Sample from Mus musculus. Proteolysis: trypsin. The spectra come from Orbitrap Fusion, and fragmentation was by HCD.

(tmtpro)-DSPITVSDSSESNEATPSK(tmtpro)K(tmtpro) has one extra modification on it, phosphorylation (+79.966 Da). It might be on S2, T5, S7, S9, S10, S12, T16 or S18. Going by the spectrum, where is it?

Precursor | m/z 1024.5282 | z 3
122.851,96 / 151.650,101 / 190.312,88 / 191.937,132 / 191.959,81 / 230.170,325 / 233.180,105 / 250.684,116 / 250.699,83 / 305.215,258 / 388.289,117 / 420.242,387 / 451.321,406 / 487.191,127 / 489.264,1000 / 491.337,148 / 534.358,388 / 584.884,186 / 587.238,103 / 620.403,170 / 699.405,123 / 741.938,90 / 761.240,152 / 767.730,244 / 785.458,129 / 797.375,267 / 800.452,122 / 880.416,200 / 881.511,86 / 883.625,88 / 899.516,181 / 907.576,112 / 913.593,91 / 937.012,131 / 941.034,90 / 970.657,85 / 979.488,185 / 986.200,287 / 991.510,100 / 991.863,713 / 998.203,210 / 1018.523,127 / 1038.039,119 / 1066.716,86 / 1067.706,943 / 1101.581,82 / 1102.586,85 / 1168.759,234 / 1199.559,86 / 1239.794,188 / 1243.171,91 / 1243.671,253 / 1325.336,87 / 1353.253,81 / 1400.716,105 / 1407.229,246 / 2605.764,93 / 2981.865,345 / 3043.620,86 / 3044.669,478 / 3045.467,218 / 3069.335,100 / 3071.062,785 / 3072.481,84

Position of the modification: S2. Written out: (tmtpro)-DS(ph)PITVSDSSESNEATPSK(tmtpro)K(tmtpro). The modification must be on S2, not on T5, to fit b2 at 587.238, b4 at 797.375 and y18²⁺ at 1243.171. b2 at 587.238, b4 at 797.375 and y14²⁺ at 1038.039 can be explained by S2 but not by S7. S2 fits b4 at 797.375, y12²⁺ at 937.012 and y14²⁺ at 1038.039; the alternative, S9, fails to.

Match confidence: secure, 99%
Identified fragments: y1 at 451.321, y2 at 883.625, y3 at 970.657, y4 at 1067.706, y4²⁺ at 534.358, y5 at 1168.759, y5²⁺ at 584.884, y6 at 1239.794, y6²⁺ at 620.403, y8²⁺ at 741.938, y9²⁺ at 785.458, y12²⁺ at 937.012, y14²⁺ at 1038.039, y18²⁺ at 1243.171, b1 at 420.242, b2 at 587.238, b4 at 797.375, b8 at 1199.559, b2-H3PO4 at 489.264, b4-H3PO4 at 699.405, b5-H3PO4 at 800.452, b5-H2O at 880.416, b6-H3PO4 at 899.516, b6-H2O at 979.488, b8-H3PO4 at 1101.581, precursor-H3PO4³⁺ at 991.863, precursor-H2O³⁺ at 1018.523, whole tag at 305.215, b8-H3PO4 isotope at 1102.586, y18²⁺ isotope at 1243.671